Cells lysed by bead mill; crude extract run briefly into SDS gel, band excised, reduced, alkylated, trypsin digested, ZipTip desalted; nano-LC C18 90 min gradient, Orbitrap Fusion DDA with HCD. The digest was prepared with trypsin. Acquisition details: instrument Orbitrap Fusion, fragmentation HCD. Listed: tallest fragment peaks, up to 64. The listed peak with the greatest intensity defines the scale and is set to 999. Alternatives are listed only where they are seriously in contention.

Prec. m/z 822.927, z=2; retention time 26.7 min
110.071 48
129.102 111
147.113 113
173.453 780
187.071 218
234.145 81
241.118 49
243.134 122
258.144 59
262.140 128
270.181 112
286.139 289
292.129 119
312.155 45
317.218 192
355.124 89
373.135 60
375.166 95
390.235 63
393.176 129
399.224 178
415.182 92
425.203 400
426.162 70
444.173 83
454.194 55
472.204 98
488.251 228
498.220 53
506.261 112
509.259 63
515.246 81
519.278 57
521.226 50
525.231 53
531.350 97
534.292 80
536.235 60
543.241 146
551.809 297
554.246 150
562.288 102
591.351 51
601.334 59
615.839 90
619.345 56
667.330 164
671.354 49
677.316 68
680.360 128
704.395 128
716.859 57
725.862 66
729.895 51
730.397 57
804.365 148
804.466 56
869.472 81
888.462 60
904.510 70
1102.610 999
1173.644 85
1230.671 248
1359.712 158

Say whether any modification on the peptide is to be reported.
Affirmative: carbamidomethylation on K11.

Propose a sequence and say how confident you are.
DAVEGAPTTVK(+57.02)EGVSK
Est. probability: 0.90
Alternative assignments: nothing close

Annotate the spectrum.
- y1-H2O, 129.102
- y1, 147.113
- b2, 187.071
- y2, 234.145
- a3, 258.144
- b3, 286.139
- y4, 390.235
- internal PTTV, 399.224
- b4, 415.182
- b5-H2O, 454.194
- b5, 472.204
- a6, 515.246
- y5, 519.278
- b6-H2O, 525.231
- b6, 543.241
- y10 2+, 551.809
- y12 2+, 615.839
- y13-H2O 2+, 671.354
- y13 2+, 680.360
- y6, 704.395
- y14 2+, 729.895
- y14 2+ isotope, 730.397
- y8, 904.510
- y10, 1102.610
- y11, 1173.644
- y12, 1230.671
- y13, 1359.712

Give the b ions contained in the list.
b2, b3, b4, b5 and b6.

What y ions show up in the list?
y1, y2, y4, y5, y6, y8, y10, y11, y12, y13 and y14.

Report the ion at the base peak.
m/z 1102.610 corresponds to y10, i.e. the last 10 residues (PTTVKEGVSK), charge 1+.